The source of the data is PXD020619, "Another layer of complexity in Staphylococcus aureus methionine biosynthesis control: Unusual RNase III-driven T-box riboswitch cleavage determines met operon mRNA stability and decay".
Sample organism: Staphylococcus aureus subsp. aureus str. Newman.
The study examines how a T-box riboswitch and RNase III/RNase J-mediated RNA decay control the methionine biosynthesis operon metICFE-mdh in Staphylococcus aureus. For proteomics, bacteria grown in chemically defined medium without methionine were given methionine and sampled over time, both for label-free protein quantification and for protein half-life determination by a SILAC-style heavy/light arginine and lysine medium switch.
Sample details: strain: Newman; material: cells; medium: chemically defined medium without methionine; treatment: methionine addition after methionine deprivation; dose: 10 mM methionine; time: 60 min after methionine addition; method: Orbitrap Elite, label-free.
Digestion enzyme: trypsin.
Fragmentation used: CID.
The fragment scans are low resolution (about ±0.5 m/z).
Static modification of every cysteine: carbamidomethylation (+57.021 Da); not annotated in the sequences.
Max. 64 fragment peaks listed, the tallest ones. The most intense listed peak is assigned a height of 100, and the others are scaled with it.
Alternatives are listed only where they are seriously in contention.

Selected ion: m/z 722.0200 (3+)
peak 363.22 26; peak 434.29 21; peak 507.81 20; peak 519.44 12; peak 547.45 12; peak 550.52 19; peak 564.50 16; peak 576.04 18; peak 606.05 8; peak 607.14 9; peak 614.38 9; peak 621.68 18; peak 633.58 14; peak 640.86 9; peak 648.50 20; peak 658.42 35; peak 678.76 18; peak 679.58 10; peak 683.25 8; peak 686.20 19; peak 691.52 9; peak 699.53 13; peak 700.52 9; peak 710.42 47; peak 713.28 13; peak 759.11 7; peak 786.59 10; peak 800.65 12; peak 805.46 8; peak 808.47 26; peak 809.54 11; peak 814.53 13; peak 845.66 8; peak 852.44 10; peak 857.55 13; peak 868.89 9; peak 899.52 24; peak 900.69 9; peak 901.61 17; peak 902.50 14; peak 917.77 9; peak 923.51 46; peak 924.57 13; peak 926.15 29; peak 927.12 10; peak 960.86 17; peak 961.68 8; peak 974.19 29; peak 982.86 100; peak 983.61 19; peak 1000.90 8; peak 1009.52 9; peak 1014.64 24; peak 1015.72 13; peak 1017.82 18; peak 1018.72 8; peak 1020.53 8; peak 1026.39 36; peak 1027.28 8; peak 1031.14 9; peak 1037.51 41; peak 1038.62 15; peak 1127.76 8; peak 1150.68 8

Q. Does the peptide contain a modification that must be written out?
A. No, nothing to report.

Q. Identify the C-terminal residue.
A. The residue is lysine (K).

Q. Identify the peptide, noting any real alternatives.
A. ISIDKEGGVDLNDCTLASEK (confidence 99%)

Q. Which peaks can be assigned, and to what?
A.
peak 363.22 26 [y_3]; peak 434.29 21 [y_4]; peak 507.81 20 [b_10^2]; peak 519.44 12 [y_9^2]; peak 547.45 12 [y_5]; peak 550.52 19 [unknown]; peak 564.50 16 [b_11^2]; peak 576.04 18 [y_10^2]; peak 606.05 8 [unknown]; peak 607.14 9 [unknown]; peak 614.38 9 [unknown]; peak 621.68 18 [b_12^2]; peak 633.58 14 [y_11^2]; peak 640.86 9 [unknown]; peak 648.50 20 [y_6]; peak 658.42 35 [a_6]; peak 678.76 18 [unknown]; peak 679.58 10 [unknown]; peak 683.25 8 [unknown]; peak 686.20 19 [unknown]; peak 691.52 9 [unknown]; peak 699.53 13 [unknown]; peak 700.52 9 [unknown]; peak 710.42 47 [unknown]; peak 713.28 13 [unknown]; peak 759.11 7 [b_14^2]; peak 786.59 10 [unknown]; peak 800.65 12 [unknown]; peak 805.46 8 [unknown]; peak 808.47 26 [y_7]; peak 809.54 11 [unknown]; peak 814.53 13 [unknown]; peak 845.66 8 [unknown]; peak 852.44 10 [unknown]; peak 857.55 13 [unknown]; peak 868.89 9 [unknown]; peak 899.52 24 [b_9]; peak 900.69 9 [b_9 13C]; peak 901.61 17 [b_17^2]; peak 902.50 14 [unknown]; peak 917.77 9 [unknown]; peak 923.51 46 [y_8]; peak 924.57 13 [y_8 13C]; peak 926.15 29 [y_17^2]; peak 927.12 10 [unknown]; peak 960.86 17 [unknown]; peak 961.68 8 [unknown]; peak 974.19 29 [unknown]; peak 982.86 100 [y_18^2]; peak 983.61 19 [unknown]; peak 1000.90 8 [unknown]; peak 1009.52 9 [b_19^2]; peak 1014.64 24 [b_10]; peak 1015.72 13 [b_10 13C]; peak 1017.82 18 [unknown]; peak 1018.72 8 [unknown]; peak 1020.53 8 [y_9-NH3]; peak 1026.39 36 [y_19^2]; peak 1027.28 8 [unknown]; peak 1031.14 9 [unknown]; peak 1037.51 41 [y_9]; peak 1038.62 15 [y_9 13C]; peak 1127.76 8 [b_11]; peak 1150.68 8 [y_10]

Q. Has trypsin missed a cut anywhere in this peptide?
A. Yes: after K5 (1 in all).